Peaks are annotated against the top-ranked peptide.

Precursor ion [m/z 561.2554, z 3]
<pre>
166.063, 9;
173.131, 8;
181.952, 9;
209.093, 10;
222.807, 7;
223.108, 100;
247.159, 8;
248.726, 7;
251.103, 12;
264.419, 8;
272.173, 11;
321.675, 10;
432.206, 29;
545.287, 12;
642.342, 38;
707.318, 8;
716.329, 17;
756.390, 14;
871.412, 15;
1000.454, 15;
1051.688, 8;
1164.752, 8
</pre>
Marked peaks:
a2 223.108
b2 251.103
y2 272.173
y5++ 321.675
y3 432.206
y4 545.287
y5 642.342
y12-H2O++ 707.318
y12++ 716.329
y6 756.390
y7 871.412
y8 1000.454
Top candidate: SYESSKEDNPIC(cam)PR
Confidence in the match: very strong, 99%
Modified residues: carbamidomethylation on C12 | Formula: C69H108N20O27S | Calculated mass: 1680.7413 Da | Error: +1.8 ppm | Bond coverage: 8 of 13 | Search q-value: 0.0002 | Residues the ladder does not order: S1-Y2, E3-K6, P13-R14

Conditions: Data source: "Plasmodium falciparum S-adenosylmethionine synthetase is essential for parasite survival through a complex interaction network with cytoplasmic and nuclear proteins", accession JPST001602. Conditions of this sample: organism: Plasmodium falciparum; strain: NF54; extract: streptavidin pull-down of biotinylated proteins; method: nanoLC-MS/MS Orbitrap Exploris 480 DDA positive mode. The peptides result from digestion with trypsin. Note that fragmentation was by HCD.